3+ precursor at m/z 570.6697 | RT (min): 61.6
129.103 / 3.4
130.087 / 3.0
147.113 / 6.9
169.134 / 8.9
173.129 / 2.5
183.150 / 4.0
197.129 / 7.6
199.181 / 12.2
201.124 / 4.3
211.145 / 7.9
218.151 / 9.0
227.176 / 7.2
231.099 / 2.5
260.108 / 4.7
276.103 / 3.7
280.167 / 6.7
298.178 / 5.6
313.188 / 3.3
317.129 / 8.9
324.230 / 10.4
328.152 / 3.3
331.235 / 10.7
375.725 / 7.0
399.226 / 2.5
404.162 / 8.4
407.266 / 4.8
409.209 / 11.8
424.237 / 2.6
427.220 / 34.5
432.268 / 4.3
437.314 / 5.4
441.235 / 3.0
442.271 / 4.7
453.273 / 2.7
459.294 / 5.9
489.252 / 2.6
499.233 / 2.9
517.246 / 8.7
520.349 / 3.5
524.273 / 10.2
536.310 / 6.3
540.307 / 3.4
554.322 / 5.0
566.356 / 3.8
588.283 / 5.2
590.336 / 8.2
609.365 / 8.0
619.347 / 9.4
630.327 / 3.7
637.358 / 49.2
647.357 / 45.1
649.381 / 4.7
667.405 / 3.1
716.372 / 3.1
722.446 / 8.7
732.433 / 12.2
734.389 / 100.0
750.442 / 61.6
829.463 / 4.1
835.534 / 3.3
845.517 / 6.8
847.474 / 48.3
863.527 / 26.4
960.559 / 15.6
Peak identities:
| m/z | ion |
|---|---|
| 147.11 | y1 |
| 218.15 | y2 |
| 331.24 | y3 |
| 459.29 | y4 |
| 590.34 | y5 |
| 647.36 | y6 |
| 734.39 | y7 |
| 847.47 | y8 |
| 424.24 | y8++ |
| 960.56 | y9 |
| 197.13 | b2 |
| 298.18 | b3 |
| 427.22 | b4 |
| 524.27 | b5 |
| 637.36 | b6 |
| 750.44 | b7 |
| 863.53 | b8 |
| 129.10 | y1-H2O |
| 130.09 | y1-NH3 |
| 201.12 | y2-NH3 |
| 442.27 | y4-NH3 |
| 630.33 | y6-NH3 |
| 716.37 | y7-H2O |
| 829.46 | y8-H2O |
| 280.17 | b3-H2O |
| 409.21 | b4-H2O |
| 619.35 | b6-H2O |
| 732.43 | b7-H2O |
| 845.52 | b8-H2O |
| 169.13 | a2 |
| 399.23 | a4 |
| 609.37 | a6 |
| 722.45 | a7 |
| 835.53 | a8 |
| 183.15 | PL-CO internal |
| 199.18 | LL-CO internal |
| 211.15 | PL internal |
| 227.18 | LL internal |
| 231.10 | TE internal |
| 260.11 | MQ internal |
| 276.10 | SGM internal |
| 313.19 | QLA internal |
| 317.13 | GMQ internal |
| 324.23 | PLL internal |
| 328.15 | TEP internal |
| 404.16 | SGMQ internal |
| 437.31 | PLLL internal |
| 441.24 | TEPL internal |
| 453.27 | EPLL internal |
Possible sequences:
1. PVTEPLLLLSGMQLAK, 99%
Calculated mass: 1708.9797 Da | Precursor mass error: +4.4 ppm | Intensity explained: 90% | Bonds covered: 14 of 15 | Precursor neutral mass: 1708.987 Da | Order taken from the database: P1-V2

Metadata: Origin (species): Homo sapiens. Enzyme: trypsin. Fragmentation by HCD.